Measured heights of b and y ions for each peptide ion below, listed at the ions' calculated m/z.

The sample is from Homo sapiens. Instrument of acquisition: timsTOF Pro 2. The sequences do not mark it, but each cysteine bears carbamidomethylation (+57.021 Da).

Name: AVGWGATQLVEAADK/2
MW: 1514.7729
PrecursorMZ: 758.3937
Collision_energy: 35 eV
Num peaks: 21
228.1343 46 b3
262.1397 44 y2
333.1768 64 y3
404.2140 6 y4
414.2136 27 b4
471.2350 6 b5
533.2566 68 y5
542.2722 38 b6
632.3250 27 y6
643.3198 27 b7
745.4091 37 y7
771.3784 42 b8
873.4677 49 y8
884.4625 18 b9
974.5153 44 y9
983.5309 46 b10
1045.5524 84 y10
1102.5739 100 y11
1112.5735 31 b11
1288.6532 30 y12
1345.6747 41 y13

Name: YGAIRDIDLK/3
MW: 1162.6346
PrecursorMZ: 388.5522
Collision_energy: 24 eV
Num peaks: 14
221.0921 6 b2
260.1969 59 y2
338.6743 69 b6^2
375.2238 52 y3
380.2216 41 y6^2
436.7636 35 y7^2
472.2822 48 y8^2
488.3079 34 y4
500.7929 100 y9^2
603.3348 30 y5
676.3413 12 b6
759.4359 11 y6
872.5200 37 y7
904.4523 54 b8

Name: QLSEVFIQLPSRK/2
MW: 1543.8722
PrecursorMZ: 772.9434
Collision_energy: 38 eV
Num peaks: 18
242.1499 41 b2
329.1819 37 b3
390.2459 53 y3
458.2245 37 b4
487.2987 67 y4
557.2930 30 b5
600.3828 54 y5
704.3614 71 b6
728.4413 59 y6
817.4454 13 b7
841.5254 37 y7
945.5040 33 b8
988.5938 100 y8
1058.5880 33 b9
1087.6622 24 y9
1216.7048 26 y10
1303.7368 37 y11
1398.7739 21 b12

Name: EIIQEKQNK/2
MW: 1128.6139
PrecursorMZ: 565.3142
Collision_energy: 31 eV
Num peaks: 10
243.1339 14 b2
389.2143 71 y3
484.2766 6 b4
517.3093 65 y4
613.3192 16 b5
741.4141 32 b6
869.4727 22 b7
887.4945 100 y7
983.5156 21 b8
1000.5786 10 y8

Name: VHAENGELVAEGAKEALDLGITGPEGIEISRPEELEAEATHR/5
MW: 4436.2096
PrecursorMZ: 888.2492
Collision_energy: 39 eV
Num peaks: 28
312.1779 28 y2
413.2256 29 y3
437.2143 29 b4
613.3052 55 y5
684.3423 14 y6
719.3577 30 y12^2
737.3213 8 b7
803.3970 39 b16^2
813.3849 27 y7
819.4157 31 y14^2
850.4053 16 b8
883.9370 32 y15^2
917.4525 30 b18^2
940.4791 18 y16^2
949.4738 7 b9
968.9898 33 y17^2
973.9945 31 b19^2
1002.5052 26 b20^2
1020.5109 25 b10
1033.5111 37 y18^2
1055.5116 27 y9
1059.0472 40 b21^2
1082.0375 100 y19^2
1109.5712 33 b22^2
1110.5482 67 y20^2
1138.0819 31 b23^2
1149.5535 16 b11
1161.0720 61 y21^2

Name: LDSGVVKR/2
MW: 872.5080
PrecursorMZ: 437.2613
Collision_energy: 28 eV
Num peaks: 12
229.1183 3 b2
303.2139 5 y2
316.1503 3 b3
373.1718 2 b4
402.2823 15 y3
472.2402 3 b5
501.3507 10 y4
558.3722 29 y5
571.3086 2 b6
645.4042 68 y6
699.4036 2 b7
760.4312 100 y7

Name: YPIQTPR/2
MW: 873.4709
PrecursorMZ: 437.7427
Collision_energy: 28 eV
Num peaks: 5
373.2194 23 y3
501.2780 87 y4
502.2660 23 b4
614.3621 100 y5
711.4148 40 y6

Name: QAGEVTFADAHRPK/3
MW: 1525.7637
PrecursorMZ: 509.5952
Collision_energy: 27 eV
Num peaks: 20
244.1656 26 y2
269.1664 15 y4^2
386.1670 40 b4
397.7170 29 y7^2
400.2667 16 y3
471.2512 19 y8^2
521.7751 71 y9^2
537.3256 50 y4
571.3093 47 y10^2
608.3627 14 y5
635.8306 32 y11^2
642.3100 16 b12^2
664.3413 100 y12^2
699.8599 25 y13^2
723.3896 13 y6
733.3516 29 b7
794.4268 28 y7
919.4156 26 b9
941.4952 35 y8
1042.5428 16 y9

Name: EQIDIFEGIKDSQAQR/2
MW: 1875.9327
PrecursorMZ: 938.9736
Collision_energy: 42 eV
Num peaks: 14
374.2146 50 y3
486.2195 84 b4
589.3052 48 y5
599.3035 52 b5
832.4272 100 y7
875.4146 31 b7
932.4360 24 b8
945.5112 24 y8
1002.5327 15 y9
1045.5200 53 b9
1131.5753 36 y10
1278.6437 56 y11
1506.7546 12 y13
1574.7697 12 b14

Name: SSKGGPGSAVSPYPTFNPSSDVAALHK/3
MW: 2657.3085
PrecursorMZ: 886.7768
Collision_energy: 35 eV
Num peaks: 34
397.2558 28 y3
468.2929 21 y4
512.7747 53 y10^2
569.7962 100 y11^2
571.2834 43 b7
588.2882 46 b13^2
638.3984 10 y6
643.3304 73 y12^2
658.3155 40 b8
687.3384 80 b15^2
729.3526 36 b9
742.3806 36 y14^2
753.4254 21 y7
760.8726 49 b16^2
817.8941 53 b17^2
828.4210 32 b10
840.4574 61 y8
872.4387 62 y16^2
915.4531 25 b11
915.9547 30 y17^2
927.4894 63 y9
953.4525 45 b20^2
965.4889 77 y18^2
1024.5422 39 y10
1044.5234 43 y20^2
1060.5001 10 b22^2
1073.0342 57 y21^2
1131.5374 21 b24^2
1138.5851 46 y11
1150.0713 38 y23^2
1175.5691 21 b13
1178.5820 36 y24^2
1373.6696 30 b15
1483.7540 22 y14

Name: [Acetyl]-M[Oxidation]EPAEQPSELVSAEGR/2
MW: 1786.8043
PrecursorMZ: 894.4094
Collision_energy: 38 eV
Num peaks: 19
319.0958 53 b2
361.1830 19 y3
416.1486 26 b3
432.2201 54 y4
487.1857 81 b4
519.2521 50 y5
616.2283 63 b5
618.3206 7 y6
731.4046 35 y7
744.2869 18 b6
860.4472 68 y8
928.3717 34 b8
947.4792 26 y9
1044.5320 100 y10
1057.4143 26 b9
1170.4983 7 b10
1172.5906 23 y11
1356.5988 25 b12
1469.7230 8 y14

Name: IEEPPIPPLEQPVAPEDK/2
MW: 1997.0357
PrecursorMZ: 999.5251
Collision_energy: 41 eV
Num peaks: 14
243.1339 34 b2
469.2293 16 b4
488.2351 58 y4
559.2722 49 y5
566.2820 41 b5
679.3661 100 b6
755.3934 28 y7
776.4189 22 b7
873.4716 25 b8
883.4520 30 y8
986.5557 30 b9
1243.6569 18 b11
1319.6842 15 y12
1510.8152 30 b14